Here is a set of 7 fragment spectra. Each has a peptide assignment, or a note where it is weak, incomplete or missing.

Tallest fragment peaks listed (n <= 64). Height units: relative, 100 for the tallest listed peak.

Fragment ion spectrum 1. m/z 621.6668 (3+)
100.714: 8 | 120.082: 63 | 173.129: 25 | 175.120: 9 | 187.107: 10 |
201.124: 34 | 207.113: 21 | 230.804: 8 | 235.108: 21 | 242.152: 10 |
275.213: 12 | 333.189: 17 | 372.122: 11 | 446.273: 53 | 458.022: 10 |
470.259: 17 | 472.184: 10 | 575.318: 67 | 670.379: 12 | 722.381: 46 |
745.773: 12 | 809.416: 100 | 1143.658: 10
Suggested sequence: TVIQEVLGDVSFELSAR
Certainty: high
Close rivals: none in contention
Fragment ions:
100.714: 8 "unassigned" | 120.082: 63 "Imm-F" | 173.129: 25 "a2" | 175.120: 9 "y1" | 187.107: 10 "internal VS" |
201.124: 34 "b2" | 207.113: 21 "internal SF-CO" | 230.804: 8 "unassigned" | 235.108: 21 "internal SF" | 242.152: 10 "internal IQ" |
275.213: 12 "unassigned" | 333.189: 17 "y3" | 372.122: 11 "unassigned" | 446.273: 53 "y4" | 458.022: 10 "unassigned" |
470.259: 17 "internal VIQE" | 472.184: 10 "unassigned" | 575.318: 67 "y5" | 670.379: 12 "b6" | 722.381: 46 "y6" |
745.773: 12 "unassigned" | 809.416: 100 "y7" | 1143.658: 10 "unassigned"

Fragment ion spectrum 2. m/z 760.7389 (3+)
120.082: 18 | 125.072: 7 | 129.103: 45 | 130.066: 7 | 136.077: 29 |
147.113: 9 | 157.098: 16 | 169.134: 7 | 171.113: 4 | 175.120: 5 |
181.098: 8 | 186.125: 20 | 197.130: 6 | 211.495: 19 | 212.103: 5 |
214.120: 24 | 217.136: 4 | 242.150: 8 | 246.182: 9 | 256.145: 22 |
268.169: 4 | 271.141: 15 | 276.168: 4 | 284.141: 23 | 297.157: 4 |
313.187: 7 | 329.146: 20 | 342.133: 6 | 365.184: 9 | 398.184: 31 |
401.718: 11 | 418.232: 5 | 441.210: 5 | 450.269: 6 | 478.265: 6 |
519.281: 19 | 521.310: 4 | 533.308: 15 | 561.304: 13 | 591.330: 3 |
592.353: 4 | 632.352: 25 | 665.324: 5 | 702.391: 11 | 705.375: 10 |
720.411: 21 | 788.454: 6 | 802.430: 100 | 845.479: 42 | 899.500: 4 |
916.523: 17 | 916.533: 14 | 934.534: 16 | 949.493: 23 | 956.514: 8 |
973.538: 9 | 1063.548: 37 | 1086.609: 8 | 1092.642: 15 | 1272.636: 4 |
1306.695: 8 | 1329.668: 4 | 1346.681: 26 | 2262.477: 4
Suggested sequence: QPVGPVAAITPWNFPNAMITR
Certainty: fairly high
Close rivals: none in contention
Fragment ions:
120.082: 18 "Imm-F" | 125.072: 7 "unassigned" | 129.103: 45 "internal VG-CO" | 130.066: 7 "unassigned" | 136.077: 29 "unassigned" |
147.113: 9 "unassigned" | 157.098: 16 "internal VG" | 169.134: 7 "internal PV-CO" | 171.113: 4 "internal VA" | 175.120: 5 "y1" |
181.098: 8 "unassigned" | 186.125: 20 "y3-H2O++" | 197.130: 6 "internal PV" | 211.495: 19 "unassigned" | 212.103: 5 "internal PN" |
214.120: 24 "unassigned" | 217.136: 4 "unassigned" | 242.150: 8 "internal VAA" | 246.182: 9 "unassigned" | 256.145: 22 "internal PW-CO" |
268.169: 4 "internal PVA" | 271.141: 15 "unassigned" | 276.168: 4 "y2" | 284.141: 23 "internal PW" | 297.157: 4 "unassigned" |
313.187: 7 "unassigned" | 329.146: 20 "unassigned" | 342.133: 6 "unassigned" | 365.184: 9 "b4-NH3" | 398.184: 31 "internal PWN" |
401.718: 11 "y7++" | 418.232: 5 "unassigned" | 441.210: 5 "unassigned" | 450.269: 6 "unassigned" | 478.265: 6 "unassigned" |
519.281: 19 "unassigned" | 521.310: 4 "internal PVGPVA" | 533.308: 15 "unassigned" | 561.304: 13 "b6-NH3" | 591.330: 3 "y5" |
592.353: 4 "unassigned" | 632.352: 25 "b7-NH3" | 665.324: 5 "y11-NH3++" | 702.391: 11 "b8-H2O" | 705.375: 10 "y6" |
720.411: 21 "b8" | 788.454: 6 "unassigned" | 802.430: 100 "y7" | 845.479: 42 "unassigned" | 899.500: 4 "unassigned" |
916.523: 17 "b10-H2O" | 916.533: 14 "unassigned" | 934.534: 16 "b10" | 949.493: 23 "y8" | 956.514: 8 "unassigned" |
973.538: 9 "unassigned" | 1063.548: 37 "y9" | 1086.609: 8 "unassigned" | 1092.642: 15 "unassigned" | 1272.636: 4 "unassigned" |
1306.695: 8 "unassigned" | 1329.668: 4 "y11-NH3" | 1346.681: 26 "y11" | 2262.477: 4 "unassigned"

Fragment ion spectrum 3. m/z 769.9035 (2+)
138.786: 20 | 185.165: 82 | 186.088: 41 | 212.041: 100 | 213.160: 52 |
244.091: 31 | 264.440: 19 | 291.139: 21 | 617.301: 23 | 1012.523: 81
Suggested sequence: VLANEPLANHTTMK
Certainty: low
Close rivals: none in contention
Fragment ions:
138.786: 20 "unassigned" | 185.165: 82 "a2" | 186.088: 41 "internal AN" | 212.041: 100 "unassigned" | 213.160: 52 "b2" |
244.091: 31 "internal NE" | 264.440: 19 "unassigned" | 291.139: 21 "unassigned" | 617.301: 23 "y5" | 1012.523: 81 "y9"

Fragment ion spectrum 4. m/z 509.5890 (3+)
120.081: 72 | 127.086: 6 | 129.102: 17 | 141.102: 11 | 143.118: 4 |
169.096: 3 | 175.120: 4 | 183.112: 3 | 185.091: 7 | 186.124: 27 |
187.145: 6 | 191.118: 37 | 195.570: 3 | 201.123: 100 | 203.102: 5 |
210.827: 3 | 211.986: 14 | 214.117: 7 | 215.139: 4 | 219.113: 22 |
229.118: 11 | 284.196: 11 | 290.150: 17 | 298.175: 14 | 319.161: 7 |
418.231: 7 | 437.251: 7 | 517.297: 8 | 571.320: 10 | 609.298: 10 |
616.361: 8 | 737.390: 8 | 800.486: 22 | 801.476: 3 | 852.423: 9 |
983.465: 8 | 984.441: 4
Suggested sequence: DITTLMDKGDVYR
Certainty: high
Close rivals: none in contention
Fragment ions:
120.081: 72 "unassigned" | 127.086: 6 "unassigned" | 129.102: 17 "unassigned" | 141.102: 11 "unassigned" | 143.118: 4 "unassigned" |
169.096: 3 "unassigned" | 175.120: 4 "y1" | 183.112: 3 "unassigned" | 185.091: 7 "unassigned" | 186.124: 27 "unassigned" |
187.145: 6 "unassigned" | 191.118: 37 "unassigned" | 195.570: 3 "unassigned" | 201.123: 100 "a2" | 203.102: 5 "unassigned" |
210.827: 3 "unassigned" | 211.986: 14 "unassigned" | 214.117: 7 "unassigned" | 215.139: 4 "unassigned" | 219.113: 22 "unassigned" |
229.118: 11 "b2" | 284.196: 11 "unassigned" | 290.150: 17 "unassigned" | 298.175: 14 "unassigned" | 319.161: 7 "unassigned" |
418.231: 7 "unassigned" | 437.251: 7 "y3" | 517.297: 8 "unassigned" | 571.320: 10 "unassigned" | 609.298: 10 "y5" |
616.361: 8 "unassigned" | 737.390: 8 "y6" | 800.486: 22 "unassigned" | 801.476: 3 "unassigned" | 852.423: 9 "y7" |
983.465: 8 "y8" | 984.441: 4 "unassigned"

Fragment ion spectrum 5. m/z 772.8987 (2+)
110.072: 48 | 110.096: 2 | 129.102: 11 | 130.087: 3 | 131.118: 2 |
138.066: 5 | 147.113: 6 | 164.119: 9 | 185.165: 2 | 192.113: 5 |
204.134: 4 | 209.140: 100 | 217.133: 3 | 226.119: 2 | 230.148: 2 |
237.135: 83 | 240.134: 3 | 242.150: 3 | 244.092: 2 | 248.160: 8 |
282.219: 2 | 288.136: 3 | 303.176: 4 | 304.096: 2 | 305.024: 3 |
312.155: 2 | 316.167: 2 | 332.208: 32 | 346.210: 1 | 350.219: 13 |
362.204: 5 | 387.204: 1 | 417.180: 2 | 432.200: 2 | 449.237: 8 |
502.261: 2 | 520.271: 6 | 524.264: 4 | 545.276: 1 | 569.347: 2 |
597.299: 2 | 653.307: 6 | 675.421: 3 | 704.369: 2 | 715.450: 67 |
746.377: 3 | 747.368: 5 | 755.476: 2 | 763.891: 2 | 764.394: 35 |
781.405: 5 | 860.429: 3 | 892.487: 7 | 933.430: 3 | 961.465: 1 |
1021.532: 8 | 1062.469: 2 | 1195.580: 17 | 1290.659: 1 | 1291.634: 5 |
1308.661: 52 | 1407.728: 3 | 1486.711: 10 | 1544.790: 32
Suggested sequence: HVLC[+71.0371]EKPFASNTK
Certainty: fairly high
Close rivals: none in contention
Fragment ions:
110.072: 48 "Imm-H" | 110.096: 2 "unassigned" | 129.102: 11 "y1-H2O" | 130.087: 3 "y1-NH3" | 131.118: 2 "unassigned" |
138.066: 5 "unassigned" | 147.113: 6 "y1" | 164.119: 9 "unassigned" | 185.165: 2 "unassigned" | 192.113: 5 "unassigned" |
204.134: 4 "unassigned" | 209.140: 100 "a2" | 217.133: 3 "unassigned" | 226.119: 2 "unassigned" | 230.148: 2 "y2-H2O" |
237.135: 83 "b2" | 240.134: 3 "unassigned" | 242.150: 3 "unassigned" | 244.092: 2 "unassigned" | 248.160: 8 "y2" |
282.219: 2 "unassigned" | 288.136: 3 "internal LC[+71.0371]" | 303.176: 4 "unassigned" | 304.096: 2 "internal C[+71.0371]E" | 305.024: 3 "unassigned" |
312.155: 2 "unassigned" | 316.167: 2 "internal PFA" | 332.208: 32 "b3-H2O" | 346.210: 1 "unassigned" | 350.219: 13 "b3" |
362.204: 5 "y3" | 387.204: 1 "internal VLC[+71.0371]" | 417.180: 2 "internal LC[+71.0371]E" | 432.200: 2 "unassigned" | 449.237: 8 "y4" |
502.261: 2 "y5-H2O" | 520.271: 6 "y5" | 524.264: 4 "b4" | 545.276: 1 "internal LC[+71.0371]EK" | 569.347: 2 "unassigned" |
597.299: 2 "unassigned" | 653.307: 6 "b5" | 675.421: 3 "unassigned" | 704.369: 2 "y12++" | 715.450: 67 "unassigned" |
746.377: 3 "y7-H2O" | 747.368: 5 "y7-NH3" | 755.476: 2 "unassigned" | 763.891: 2 "prec-H2O++" | 764.394: 35 "y7" |
781.405: 5 "b6" | 860.429: 3 "unassigned" | 892.487: 7 "y8" | 933.430: 3 "unassigned" | 961.465: 1 "unassigned" |
1021.532: 8 "y9" | 1062.469: 2 "unassigned" | 1195.580: 17 "y10" | 1290.659: 1 "y11-H2O" | 1291.634: 5 "y11-NH3" |
1308.661: 52 "y11" | 1407.728: 3 "y12" | 1486.711: 10 "unassigned" | 1544.790: 32 "prec"

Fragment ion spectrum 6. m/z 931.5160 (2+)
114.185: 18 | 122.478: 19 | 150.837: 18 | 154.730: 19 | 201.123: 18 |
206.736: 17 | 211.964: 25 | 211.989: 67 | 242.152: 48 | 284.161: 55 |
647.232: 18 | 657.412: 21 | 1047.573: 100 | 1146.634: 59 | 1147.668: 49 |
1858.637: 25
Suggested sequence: LSTLDSVVSTTTHFILK
Certainty: fairly high
Close rivals: none in contention
Fragment ions:
114.185: 18 "unassigned" | 122.478: 19 "unassigned" | 150.837: 18 "unassigned" | 154.730: 19 "unassigned" | 201.123: 18 "b2" |
206.736: 17 "unassigned" | 211.964: 25 "unassigned" | 211.989: 67 "unassigned" | 242.152: 48 "unassigned" | 284.161: 55 "b3-H2O" |
647.232: 18 "unassigned" | 657.412: 21 "y5" | 1047.573: 100 "y9" | 1146.634: 59 "y10" | 1147.668: 49 "unassigned" |
1858.637: 25 "unassigned"

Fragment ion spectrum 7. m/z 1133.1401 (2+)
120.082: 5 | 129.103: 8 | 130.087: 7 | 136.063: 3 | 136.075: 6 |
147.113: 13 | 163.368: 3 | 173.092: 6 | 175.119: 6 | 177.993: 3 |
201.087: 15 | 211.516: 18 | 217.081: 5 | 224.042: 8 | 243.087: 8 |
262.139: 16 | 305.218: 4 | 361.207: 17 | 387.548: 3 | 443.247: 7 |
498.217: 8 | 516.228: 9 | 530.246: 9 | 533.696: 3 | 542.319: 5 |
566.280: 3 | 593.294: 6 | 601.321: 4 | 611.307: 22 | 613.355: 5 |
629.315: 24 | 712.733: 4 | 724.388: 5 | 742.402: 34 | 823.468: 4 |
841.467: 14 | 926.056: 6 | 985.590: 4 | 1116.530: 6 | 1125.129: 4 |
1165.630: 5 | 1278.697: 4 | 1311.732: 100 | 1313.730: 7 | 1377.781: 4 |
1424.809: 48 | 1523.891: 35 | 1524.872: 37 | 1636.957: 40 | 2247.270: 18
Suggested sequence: EAVDTLIVIPNDRILEIVDK
Certainty: high
Close rivals: none in contention
Fragment ions:
120.082: 5 "unassigned" | 129.103: 8 "y1-H2O" | 130.087: 7 "y1-NH3" | 136.063: 3 "unassigned" | 136.075: 6 "unassigned" |
147.113: 13 "y1" | 163.368: 3 "unassigned" | 173.092: 6 "a2" | 175.119: 6 "unassigned" | 177.993: 3 "unassigned" |
201.087: 15 "b2" | 211.516: 18 "unassigned" | 217.081: 5 "internal DT" | 224.042: 8 "unassigned" | 243.087: 8 "unassigned" |
262.139: 16 "y2" | 305.218: 4 "unassigned" | 361.207: 17 "y3" | 387.548: 3 "unassigned" | 443.247: 7 "internal DTLI" |
498.217: 8 "b5-H2O" | 516.228: 9 "b5" | 530.246: 9 "unassigned" | 533.696: 3 "unassigned" | 542.319: 5 "unassigned" |
566.280: 3 "unassigned" | 593.294: 6 "unassigned" | 601.321: 4 "a6" | 611.307: 22 "b6-H2O" | 613.355: 5 "unassigned" |
629.315: 24 "b6" | 712.733: 4 "unassigned" | 724.388: 5 "b7-H2O" | 742.402: 34 "b7" | 823.468: 4 "b8-H2O" |
841.467: 14 "b8" | 926.056: 6 "y16++" | 985.590: 4 "y8" | 1116.530: 6 "unassigned" | 1125.129: 4 "unassigned" |
1165.630: 5 "b11" | 1278.697: 4 "unassigned" | 1311.732: 100 "y11" | 1313.730: 7 "unassigned" | 1377.781: 4 "unassigned" |
1424.809: 48 "y12" | 1523.891: 35 "y13" | 1524.872: 37 "unassigned" | 1636.957: 40 "y14" | 2247.270: 18 "unassigned"

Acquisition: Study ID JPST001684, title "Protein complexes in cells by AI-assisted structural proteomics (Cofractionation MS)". The sample material stems from Bacillus subtilis subsp. subtilis str. 168. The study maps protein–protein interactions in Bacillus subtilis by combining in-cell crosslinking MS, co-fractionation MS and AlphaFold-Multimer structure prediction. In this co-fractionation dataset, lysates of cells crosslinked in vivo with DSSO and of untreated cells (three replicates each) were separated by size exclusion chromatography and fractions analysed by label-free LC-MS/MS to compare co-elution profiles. The peptides result from digestion with trypsin. Data were collected on Q Exactive.